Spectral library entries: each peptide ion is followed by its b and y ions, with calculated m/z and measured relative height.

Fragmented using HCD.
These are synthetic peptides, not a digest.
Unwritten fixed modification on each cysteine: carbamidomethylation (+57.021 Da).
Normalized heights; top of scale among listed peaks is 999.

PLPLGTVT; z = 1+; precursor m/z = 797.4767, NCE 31
211.144 <999> "b2+"; 308.197 <669> "b3+"; 421.281 <360> "b4+"; 478.302 <280> "b5+"; 579.350 <310> "b6+"; 587.340 <709> "y6+"; 678.419 <889> "b7+"

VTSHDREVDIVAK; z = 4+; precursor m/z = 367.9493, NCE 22
147.113 <90> "y1+"; 159.113 <20> "y3++"; 201.123 <30> "b2+"; 218.150 <160> "y2+"; 317.218 <130> "y3+"; 347.165 <50> "b9+++"; 394.547 <120> "y10+++"; 413.196 <20> "b7++"; 423.558 <160> "y11+++"; 430.302 <30> "y4+"
457.241 <999> "y12+++"; 462.730 <20> "b8++"; 465.274 <10> "y8++"; 520.244 <569> "b9++"; 522.788 <60> "y9++"; 545.329 <10> "y5+"; 576.786 <140> "b10++"; 591.317 <100> "y10++"; 634.833 <30> "y11++"; 1039.480 <20> "b9+"

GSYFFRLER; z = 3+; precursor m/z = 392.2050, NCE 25
145.061 <80> "b2+"; 175.119 <50> "y1+"; 287.177 <20> "y4++"; 360.711 <230> "y5++"; 417.246 <20> "y3+"; 434.245 <879> "y6++"; 515.777 <999> "y7++"; 559.293 <40> "y8++"

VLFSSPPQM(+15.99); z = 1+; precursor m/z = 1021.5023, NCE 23
391.165 <20> "y3+"; 488.217 <999> "y4+"; 575.249 <110> "y5+"; 631.345 <20> "b6+"; 662.281 <30> "y6+"; 809.350 <40> "y7+"; 856.456 <30> "b8+"

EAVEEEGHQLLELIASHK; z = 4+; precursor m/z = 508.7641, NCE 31
147.113 <70> "y1+"; 201.087 <120> "b2+"; 221.624 <40> "y4++"; 278.166 <210> "y5++"; 284.172 <190> "y2+"; 300.155 <40> "b3+"; 334.708 <120> "y6++"; 371.204 <250> "y3+"; 399.229 <60> "y7++"; 442.241 <999> "y4+"
449.258 <40> "y12+++"; 455.771 <30> "y8++"; 492.272 <40> "y13+++"; 505.215 <30> "b9++"; 535.286 <30> "y14+++"; 555.325 <749> "y5+"; 561.757 <30> "b10++"; 578.300 <70> "y15+++"; 611.323 <20> "y16+++"; 644.872 <60> "y11++"
668.409 <400> "y6+"; 673.383 <100> "y12++"; 737.904 <120> "y13++"; 797.452 <390> "y7+"; 802.426 <160> "y14++"; 866.947 <140> "y15++"; 910.536 <120> "y8+"; 1023.620 <40> "y9+"; 1122.506 <30> "b10+"; 1364.633 <30> "b12+"

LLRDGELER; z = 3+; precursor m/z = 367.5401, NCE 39
175.119 <999> "y1+"; 304.162 <340> "y2+"; 383.277 <30> "b3+"; 417.246 <330> "y3+"; 437.723 <150> "y7++"; 494.265 <430> "y8++"; 498.303 <40> "b4+"; 546.288 <40> "y4+"; 555.325 <70> "b5+"; 603.310 <320> "y5+"
684.367 <170> "b6+"; 718.337 <310> "y6+"

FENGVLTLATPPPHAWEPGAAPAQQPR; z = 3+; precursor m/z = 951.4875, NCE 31
175.119 <30> "y1+"; 272.172 <50> "y2+"; 277.118 <110> "b2+"; 391.161 <50> "b3+"; 448.183 <90> "b4+"; 496.767 <20> "y10++"; 528.289 <10> "y4+"; 547.251 <40> "b5+"; 696.379 <120> "y6+"; 758.376 <60> "y14++"
761.383 <20> "b7+"; 767.416 <50> "y7+"; 806.903 <110> "y15++"; 838.453 <20> "y8+"; 855.429 <500> "y16++"; 895.474 <50> "y9+"; 903.955 <999> "y17++"; 954.479 <110> "y18++"; 989.998 <20> "y19++"; 992.527 <500> "y10+"
1046.552 <50> "b10+"; 1097.064 <60> "y21++"; 1121.570 <130> "y11+"; 1153.606 <60> "y22++"; 1307.649 <150> "y12+"; 1339.672 <170> "b26++"; 1378.686 <100> "y13+"; 1515.745 <40> "y14+"; 1612.798 <120> "y15+"; 1709.851 <110> "y16+"
1806.903 <70> "y17+"

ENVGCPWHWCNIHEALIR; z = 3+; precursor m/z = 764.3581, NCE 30
175.119 <230> "y1+"; 244.093 <689> "b2+"; 288.203 <70> "y2+"; 343.161 <80> "b3+"; 369.716 <220> "y6++"; 400.183 <60> "b4+"; 401.287 <30> "y3+"; 472.324 <260> "y4+"; 560.213 <50> "b5+"; 563.295 <80> "y9++"
601.367 <360> "y5+"; 656.335 <240> "y10++"; 724.864 <669> "y11++"; 738.426 <500> "y6+"; 817.904 <160> "y12++"; 851.510 <80> "y7+"; 866.430 <999> "y13++"; 946.446 <190> "y14++"; 965.553 <190> "y8+"; 974.957 <659> "y15++"
1024.491 <210> "y16++"; 1125.583 <370> "y9+"; 1311.663 <420> "y10+"; 1448.722 <140> "y11+"

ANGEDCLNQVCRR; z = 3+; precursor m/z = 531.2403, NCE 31
175.119 <100> "y1+"; 186.087 <110> "b2+"; 243.109 <30> "b3+"; 359.693 <10> "y5++"; 416.714 <80> "y6++"; 473.256 <90> "y7++"; 491.251 <10> "y3+"; 553.271 <410> "y8++"; 610.785 <809> "y9++"; 675.306 <300> "y10++"
703.817 <999> "y11++"; 709.301 <50> "b12++"; 760.838 <160> "y12++"

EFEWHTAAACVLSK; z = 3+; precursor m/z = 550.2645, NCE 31
147.113 <899> "y1+"; 234.145 <829> "y2+"; 277.118 <160> "b2+"; 303.668 <260> "y5++"; 339.186 <130> "y6++"; 347.229 <679> "y3+"; 374.705 <110> "y7++"; 446.297 <450> "y4+"; 529.277 <869> "y10++"; 606.328 <999> "y5+"
622.316 <639> "y11++"; 677.365 <849> "y6+"; 686.838 <619> "y12++"; 748.402 <769> "y7+"; 760.372 <270> "y13++"; 819.439 <619> "y8+"; 920.487 <709> "y9+"

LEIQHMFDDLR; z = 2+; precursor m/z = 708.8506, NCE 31
175.119 <80> "y1+"; 243.134 <470> "b2+"; 288.203 <999> "y2+"; 356.218 <70> "b3+"; 403.230 <140> "y3+"; 467.216 <230> "y7++"; 518.257 <40> "y4+"; 531.245 <50> "y8++"; 587.787 <150> "y9++"; 621.336 <130> "b5+"
652.309 <100> "y10++"; 665.325 <230> "y5+"; 752.376 <80> "b6+"; 796.366 <370> "y6+"; 933.425 <539> "y7+"; 1014.471 <40> "b8+"; 1061.483 <190> "y8+"; 1129.498 <230> "b9+"; 1174.567 <130> "y9+"

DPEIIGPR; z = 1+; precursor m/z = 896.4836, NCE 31
175.119 <10> "y1+"; 329.193 <20> "y3+"; 342.130 <40> "b3+"; 442.277 <10> "y4+"; 455.214 <40> "b4+"; 555.361 <70> "y5+"; 568.298 <10> "b5+"; 781.457 <999> "y7+"